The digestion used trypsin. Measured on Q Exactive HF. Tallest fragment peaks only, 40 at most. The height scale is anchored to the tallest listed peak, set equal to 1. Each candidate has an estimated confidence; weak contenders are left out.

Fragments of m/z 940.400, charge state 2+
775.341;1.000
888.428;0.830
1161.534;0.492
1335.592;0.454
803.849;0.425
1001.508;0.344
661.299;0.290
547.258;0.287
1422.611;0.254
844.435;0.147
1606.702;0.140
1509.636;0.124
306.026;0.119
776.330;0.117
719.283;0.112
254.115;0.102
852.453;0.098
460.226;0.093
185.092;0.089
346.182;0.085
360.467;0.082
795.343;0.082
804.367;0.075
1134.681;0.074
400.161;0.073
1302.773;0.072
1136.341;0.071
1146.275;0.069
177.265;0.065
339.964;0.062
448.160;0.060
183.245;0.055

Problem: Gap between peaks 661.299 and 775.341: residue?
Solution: The difference is 114.042, which corresponds to asparagine (N), residue mass 114.043.

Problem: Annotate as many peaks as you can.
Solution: 185.092 (internal PS); 346.182 (y3); 460.226 (y4); 547.258 (y5); 661.299 (y6); 719.283 (internal PSSC(+71.04)C(+57.02)I); 775.341 (y7); 795.343 (y14-NH3++); 803.849 (y14++); 888.428 (y8); 1001.508 (y9); 1161.534 (y10); 1335.592 (y11); 1422.611 (y12); 1509.636 (y13); 1606.702 (y14)

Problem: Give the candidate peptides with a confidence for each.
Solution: GDTPSSC(+71.04)C(+57.02)IINNSNGNR
How sure: probable

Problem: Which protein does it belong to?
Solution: Ketohexokinase (KHK, P50053), residues 92 to 108.